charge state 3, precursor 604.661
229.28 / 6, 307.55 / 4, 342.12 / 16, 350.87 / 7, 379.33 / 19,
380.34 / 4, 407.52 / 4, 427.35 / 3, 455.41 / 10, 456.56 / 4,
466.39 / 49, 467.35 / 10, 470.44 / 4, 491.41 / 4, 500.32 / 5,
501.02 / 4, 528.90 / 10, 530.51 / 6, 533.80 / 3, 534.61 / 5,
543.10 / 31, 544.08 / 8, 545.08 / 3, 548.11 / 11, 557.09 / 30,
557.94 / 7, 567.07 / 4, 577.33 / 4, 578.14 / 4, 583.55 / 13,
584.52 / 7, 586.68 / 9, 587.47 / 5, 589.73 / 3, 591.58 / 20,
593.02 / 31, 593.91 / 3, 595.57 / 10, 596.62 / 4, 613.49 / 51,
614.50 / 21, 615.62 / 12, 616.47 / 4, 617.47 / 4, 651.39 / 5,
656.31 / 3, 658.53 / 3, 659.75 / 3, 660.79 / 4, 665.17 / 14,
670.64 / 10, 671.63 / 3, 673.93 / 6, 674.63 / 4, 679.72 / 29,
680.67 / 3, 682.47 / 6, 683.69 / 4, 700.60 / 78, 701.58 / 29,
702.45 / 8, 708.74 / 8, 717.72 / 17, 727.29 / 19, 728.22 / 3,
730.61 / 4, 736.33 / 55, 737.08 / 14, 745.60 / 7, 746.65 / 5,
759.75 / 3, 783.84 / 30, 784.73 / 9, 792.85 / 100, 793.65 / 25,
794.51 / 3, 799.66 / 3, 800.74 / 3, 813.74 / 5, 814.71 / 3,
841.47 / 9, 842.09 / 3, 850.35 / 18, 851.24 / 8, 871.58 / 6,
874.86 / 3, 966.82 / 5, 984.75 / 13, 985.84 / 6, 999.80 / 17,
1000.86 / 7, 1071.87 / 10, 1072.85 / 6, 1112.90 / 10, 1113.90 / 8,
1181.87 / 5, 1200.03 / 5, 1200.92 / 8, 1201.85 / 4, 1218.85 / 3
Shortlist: {"LDILKPW(diox)TLSFSFGR": "strong"}
Formula: C86H130N20O23
Calculated monoisotopic mass: 1810.9618 Da
Bond coverage: 10 of 14
Residues whose order the peaks leave open: P6-T8, F13-R15
Peak annotations:
229.28	b2
379.33	y3
380.34	y3 13C
407.52	y7^2+
455.41	b4
456.56	b4 13C
466.39	y4
467.35	y4 13C
528.90	y13^3+
548.11	b9-18^2+
557.09	b9^2+
583.55	b5
584.52	b5 13C
591.58	b10-18^2+
613.49	y5
614.50	y5 13C
665.17	b11-18^2+
670.64	y11-18^2+
679.72	y11^2+
682.47	y6-18
700.60	y6
701.58	y6 13C
708.74	b12-18^2+
717.72	b12^2+
736.33	y12^2+
792.85	y13^2+
850.35	y14^2+
999.80	b8
1000.86	b8 13C
1112.90	b9
1113.90	b9 13C

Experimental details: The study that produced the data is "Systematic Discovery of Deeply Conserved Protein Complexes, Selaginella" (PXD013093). The sample comes from Selaginella moellendorffii. Sample details: run type: fraction series; material: green tissue; extract: native protein extract, size exclusion chromatography; fraction: SEC fraction 20. Proteins were subjected to digestion with trypsin. Measured on Orbitrap Fusion Lumos. Low-resolution MS/MS; allow 0.5 m/z on fragment masses.